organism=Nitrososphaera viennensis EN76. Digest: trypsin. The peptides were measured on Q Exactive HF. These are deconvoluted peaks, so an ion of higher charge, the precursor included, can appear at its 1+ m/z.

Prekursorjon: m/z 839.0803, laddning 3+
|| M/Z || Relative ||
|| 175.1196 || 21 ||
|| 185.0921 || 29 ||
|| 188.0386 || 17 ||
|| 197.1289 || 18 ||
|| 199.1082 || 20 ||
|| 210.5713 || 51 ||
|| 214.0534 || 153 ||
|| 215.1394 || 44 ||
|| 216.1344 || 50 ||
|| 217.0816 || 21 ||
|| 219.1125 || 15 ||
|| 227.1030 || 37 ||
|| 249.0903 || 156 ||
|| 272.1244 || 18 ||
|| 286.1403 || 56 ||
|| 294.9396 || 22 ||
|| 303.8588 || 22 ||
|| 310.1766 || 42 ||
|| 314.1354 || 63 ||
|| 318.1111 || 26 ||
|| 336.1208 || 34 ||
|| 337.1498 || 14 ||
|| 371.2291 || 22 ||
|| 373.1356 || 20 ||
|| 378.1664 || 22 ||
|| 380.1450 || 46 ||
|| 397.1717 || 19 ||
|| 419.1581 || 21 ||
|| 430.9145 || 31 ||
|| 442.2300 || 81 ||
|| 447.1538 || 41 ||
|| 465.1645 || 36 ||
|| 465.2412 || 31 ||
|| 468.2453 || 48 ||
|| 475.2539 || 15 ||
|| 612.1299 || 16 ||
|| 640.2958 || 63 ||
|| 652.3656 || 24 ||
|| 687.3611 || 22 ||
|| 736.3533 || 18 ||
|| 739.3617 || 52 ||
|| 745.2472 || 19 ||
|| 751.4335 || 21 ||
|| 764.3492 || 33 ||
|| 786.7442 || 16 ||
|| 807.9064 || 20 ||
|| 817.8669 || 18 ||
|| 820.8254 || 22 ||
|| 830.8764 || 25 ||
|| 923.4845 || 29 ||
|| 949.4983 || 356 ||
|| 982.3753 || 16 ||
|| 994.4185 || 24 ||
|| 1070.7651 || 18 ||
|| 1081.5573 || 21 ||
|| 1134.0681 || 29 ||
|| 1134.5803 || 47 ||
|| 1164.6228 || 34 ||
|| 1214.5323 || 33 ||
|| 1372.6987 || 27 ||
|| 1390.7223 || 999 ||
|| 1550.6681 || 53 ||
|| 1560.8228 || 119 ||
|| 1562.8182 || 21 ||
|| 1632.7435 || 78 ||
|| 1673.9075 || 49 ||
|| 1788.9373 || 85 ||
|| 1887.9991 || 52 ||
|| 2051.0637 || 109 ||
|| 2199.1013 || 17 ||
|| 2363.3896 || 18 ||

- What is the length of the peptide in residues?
  Residues: 23.

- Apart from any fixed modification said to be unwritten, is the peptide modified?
  Yes, record oxidation on M2.

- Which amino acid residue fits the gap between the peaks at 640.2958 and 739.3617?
  The gap is 99.0659, which matches valine (V), residue mass 99.0684.

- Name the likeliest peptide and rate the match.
  TM[+15.9949]SEYVDLGIPESKPIVGDSAYK
Probability: 0.99
Not ruled out: none

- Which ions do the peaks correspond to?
  y(2) +YK at 310.1766, y(4) +SA at 468.2453, y(6) +GD at 640.2958, y(7) +V at 739.3617, y(9) +PI at 949.4983, y(9)++ at 475.2539, y(11) +SK at 1164.6228, y(13) +PE at 1390.7223, y(15) +GI at 1560.8228, y(16) +L at 1673.9075, y(17) +D at 1788.9373, y(18) +V at 1887.9991, y(19) +Y at 2051.0637, y(21)++ +SE at 1134.0681, b(2) +TM[+15.9949] at 249.0903, b(3) +S at 336.1208, b(4) +E at 465.1645, y(13)-H2O at 1372.6987, y(20)-H2O++ at 1081.5573, b(2)-CH4SO at 185.0921, b(3)-CH4SO at 272.1244, b(3)-H2O at 318.1111, b(4)-H2O at 447.1538, b(9)-H2O at 994.4185, PE-CO internal at 199.1082, SK internal at 216.1344, SE internal at 217.0816, PE internal at 227.1030, DLG internal at 286.1403, PES internal at 314.1354, YVD internal at 378.1664, SEY internal at 380.1450, PESK internal at 442.2300, PESKPI internal at 652.3656